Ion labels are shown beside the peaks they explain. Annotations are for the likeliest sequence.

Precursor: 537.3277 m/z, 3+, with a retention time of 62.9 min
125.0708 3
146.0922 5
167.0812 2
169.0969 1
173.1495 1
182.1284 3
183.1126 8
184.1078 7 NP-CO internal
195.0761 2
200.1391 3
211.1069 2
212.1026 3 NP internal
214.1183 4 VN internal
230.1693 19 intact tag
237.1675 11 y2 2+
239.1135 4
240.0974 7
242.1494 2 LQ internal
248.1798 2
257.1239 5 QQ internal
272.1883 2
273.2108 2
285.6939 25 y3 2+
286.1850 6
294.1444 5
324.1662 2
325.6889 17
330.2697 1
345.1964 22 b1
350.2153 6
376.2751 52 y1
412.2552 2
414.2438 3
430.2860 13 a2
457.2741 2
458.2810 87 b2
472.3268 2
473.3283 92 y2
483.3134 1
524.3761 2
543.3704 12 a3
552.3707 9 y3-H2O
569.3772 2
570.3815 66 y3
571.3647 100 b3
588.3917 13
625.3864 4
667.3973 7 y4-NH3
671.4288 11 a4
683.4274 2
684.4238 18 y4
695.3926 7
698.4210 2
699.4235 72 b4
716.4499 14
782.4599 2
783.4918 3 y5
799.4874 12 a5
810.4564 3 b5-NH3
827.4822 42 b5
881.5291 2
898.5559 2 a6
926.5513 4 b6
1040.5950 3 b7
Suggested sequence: (+229.16)-DLLQQVNPPK(+229.16) (0.99)
Mods: a TMT 6/10/11-plex tag on the N-terminus and a TMT 6/10/11-plex tag on K10 | Precursor mass error: +0.5 ppm | Share of listed intensity explained: 83%

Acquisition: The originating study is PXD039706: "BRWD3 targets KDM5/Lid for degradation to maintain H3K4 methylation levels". Organism of origin: Drosophila melanogaster. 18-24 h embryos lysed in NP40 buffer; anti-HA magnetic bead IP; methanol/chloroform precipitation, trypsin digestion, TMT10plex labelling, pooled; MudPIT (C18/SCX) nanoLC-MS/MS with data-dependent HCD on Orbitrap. Conditions of this sample: material: embryos; time: 18-24 h after egg laying; extract: anti-HA immunoprecipitation; mixed conditions: BRWD3-HA IP and Oregon-R control IP, 3 replicates each. The proteins underwent trypsin digestion. Data were collected with HCD fragmentation on Orbitrap Fusion.